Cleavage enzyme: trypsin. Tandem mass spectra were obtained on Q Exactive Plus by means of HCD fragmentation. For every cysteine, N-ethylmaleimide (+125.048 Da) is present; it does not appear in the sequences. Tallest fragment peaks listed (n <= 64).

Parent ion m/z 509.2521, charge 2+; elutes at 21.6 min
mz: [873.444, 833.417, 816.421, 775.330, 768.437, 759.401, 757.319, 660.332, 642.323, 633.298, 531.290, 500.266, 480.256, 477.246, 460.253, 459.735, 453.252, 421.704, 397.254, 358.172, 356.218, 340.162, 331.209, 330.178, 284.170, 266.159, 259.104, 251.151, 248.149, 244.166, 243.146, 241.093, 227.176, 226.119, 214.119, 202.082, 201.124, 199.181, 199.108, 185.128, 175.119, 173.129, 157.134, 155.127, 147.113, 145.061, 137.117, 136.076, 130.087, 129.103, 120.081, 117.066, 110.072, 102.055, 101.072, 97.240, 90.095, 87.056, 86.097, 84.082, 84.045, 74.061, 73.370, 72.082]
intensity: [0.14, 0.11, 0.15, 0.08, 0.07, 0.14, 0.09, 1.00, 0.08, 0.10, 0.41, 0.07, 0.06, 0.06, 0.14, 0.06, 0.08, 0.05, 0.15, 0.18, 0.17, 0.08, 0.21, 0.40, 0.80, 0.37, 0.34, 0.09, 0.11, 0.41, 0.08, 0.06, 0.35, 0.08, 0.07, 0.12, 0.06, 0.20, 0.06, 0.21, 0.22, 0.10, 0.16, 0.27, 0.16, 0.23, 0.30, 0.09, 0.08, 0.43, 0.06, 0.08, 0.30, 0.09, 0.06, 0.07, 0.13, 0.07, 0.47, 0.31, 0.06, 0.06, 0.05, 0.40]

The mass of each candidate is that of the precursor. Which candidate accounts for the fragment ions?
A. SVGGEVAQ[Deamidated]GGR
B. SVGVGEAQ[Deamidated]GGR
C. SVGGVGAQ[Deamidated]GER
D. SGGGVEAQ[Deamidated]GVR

D, sequence SGGGVEAQ[Deamidated]GVR.

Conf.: almost certain
Marked peaks: immonium V 72.082, immonium E-H2O 84.045, immonium E 102.055, a2+ 117.066, b2+ 145.061, y1+ 175.119, b3+ 202.082, internal GGV 214.119, b4-H2O+ 241.093, b4+ 259.104, a5+ 330.178, y3+ 331.209, b5-H2O+ 340.162, b5+ 358.172, y4+ 460.253, y5+ 531.290, y6-H2O+ 642.323, y6+ 660.332, y7+ 759.401, y8+ 816.421, y9+ 873.444